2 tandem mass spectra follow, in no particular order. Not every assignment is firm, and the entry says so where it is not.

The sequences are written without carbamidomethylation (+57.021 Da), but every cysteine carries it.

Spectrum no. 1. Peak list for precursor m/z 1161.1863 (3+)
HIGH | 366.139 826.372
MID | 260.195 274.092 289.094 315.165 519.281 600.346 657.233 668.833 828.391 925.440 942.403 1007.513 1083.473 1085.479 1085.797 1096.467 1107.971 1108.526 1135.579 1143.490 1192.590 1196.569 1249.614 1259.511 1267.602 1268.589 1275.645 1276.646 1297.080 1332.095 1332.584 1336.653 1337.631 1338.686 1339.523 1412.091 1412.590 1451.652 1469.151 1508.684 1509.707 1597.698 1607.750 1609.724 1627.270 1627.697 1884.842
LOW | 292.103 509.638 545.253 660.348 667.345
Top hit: VQSTELCAGHLAGGTDSCQ(+0.98)GDSGGPLVCFEKDK
ID confidence: 80%
Peaks accounted for:
m/z 519.281: y4
m/z 826.372: y6
m/z 925.440: y7
m/z 1135.579: y9
m/z 1192.590: y10
m/z 1249.614: y11
m/z 1336.653: y12
m/z 668.833: y12++
m/z 1508.684: y14
m/z 1884.842: y17
m/z 1107.971: y21++
m/z 1143.490: y22++
m/z 1297.080: y25++
m/z 1332.584: y26++
m/z 1412.590: y27++
m/z 1469.151: y28++
m/z 1627.697: y31++
m/z 315.165: b3
m/z 545.253: b5
m/z 1083.473: b10
m/z 1196.569: b11
m/z 1267.602: b12
m/z 1597.698: b16
m/z 289.094: int CAG

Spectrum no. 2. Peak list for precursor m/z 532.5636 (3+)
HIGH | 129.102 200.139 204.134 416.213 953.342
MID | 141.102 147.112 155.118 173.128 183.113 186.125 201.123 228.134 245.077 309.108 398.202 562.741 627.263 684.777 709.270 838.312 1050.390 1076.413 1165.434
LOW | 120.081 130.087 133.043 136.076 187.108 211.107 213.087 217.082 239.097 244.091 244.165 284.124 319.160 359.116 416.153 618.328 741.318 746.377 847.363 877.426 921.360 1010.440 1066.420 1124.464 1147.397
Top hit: NLDENYCRN(+0.98)PDGK
ID confidence: 90%
Mods: deamidation on N9; Explained intensity: 64%; Protein's organism: Homo sapiens
Peaks accounted for:
m/z 147.112: y1
m/z 204.134: y2
m/z 319.160: y3
m/z 416.213: y4
m/z 847.363: y7
m/z 1010.440: y8
m/z 562.741: y9++
m/z 627.263: y10++
m/z 684.777: y11++
m/z 741.318: y12++
m/z 228.134: b2
m/z 129.102: y1-H2O
m/z 130.087: y1-NH3
m/z 186.125: y2-H2O
m/z 187.108: y2-NH3
m/z 398.202: y4-H2O
m/z 211.107: b2-NH3
m/z 200.139: a2
m/z 213.087: int N(+0.98)P
m/z 217.082: int DE-CO
m/z 244.091: int EN
m/z 245.077: int DE
m/z 359.116: int DEN
m/z 133.043: immonium C(cam)
m/z 136.076: immonium Y

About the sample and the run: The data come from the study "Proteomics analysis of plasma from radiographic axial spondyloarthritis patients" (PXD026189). Source organism: Homo sapiens. The sample: material: depleted plasma; treatment: adalimumab; clinical group: axial spondyloarthritis, responder. Proteins were cut into peptides with trypsin. The spectra were recorded on Q Exactive HF.